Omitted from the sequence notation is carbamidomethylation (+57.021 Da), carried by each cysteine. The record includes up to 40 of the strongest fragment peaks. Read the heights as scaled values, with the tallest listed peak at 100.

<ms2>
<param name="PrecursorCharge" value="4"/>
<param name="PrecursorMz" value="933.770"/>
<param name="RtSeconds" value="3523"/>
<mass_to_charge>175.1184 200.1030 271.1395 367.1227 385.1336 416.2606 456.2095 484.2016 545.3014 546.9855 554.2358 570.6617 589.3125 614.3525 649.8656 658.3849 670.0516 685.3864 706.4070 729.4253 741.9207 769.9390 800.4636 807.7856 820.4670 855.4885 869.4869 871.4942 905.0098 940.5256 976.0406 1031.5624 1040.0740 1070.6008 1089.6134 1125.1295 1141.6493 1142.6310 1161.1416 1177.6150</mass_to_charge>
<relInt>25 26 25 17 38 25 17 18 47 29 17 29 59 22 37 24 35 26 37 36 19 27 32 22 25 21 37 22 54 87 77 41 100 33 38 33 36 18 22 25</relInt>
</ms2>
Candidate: RLPVSLAGHPVVAAQ(deam)AAAVQAAAAQAAVAAQAAALEQLR (30%) / RLPVSLAGHPVVAAQAAAVQ(deam)AAAAQAAVAAQAAALEQLR (15%) / RLPVSLAGHPVVAAQAAAVQAAAAQ(deam)AAVAAQAAALEQLR (15%) / R(cit)LPVSLAGHPVVAAQAAAVQAAAAQAAVAAQAAALEQLR (10%) / another sequence or form (30%)
Assignments, taking the likeliest candidate:
175.1184 → y1
271.1395 → int QAA
416.2606 → y3
545.3014 → y4
658.3849 → y5
729.4253 → y6
800.4636 → y7
807.7856 → b26+++
820.4670 → b17++
871.4942 → y8
1031.5624 → b22-H2O++
1070.6008 → y10
1089.6134 → y35+++
1141.6493 → y11

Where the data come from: The sample is from Homo sapiens. Fragmentation was carried out by HCD.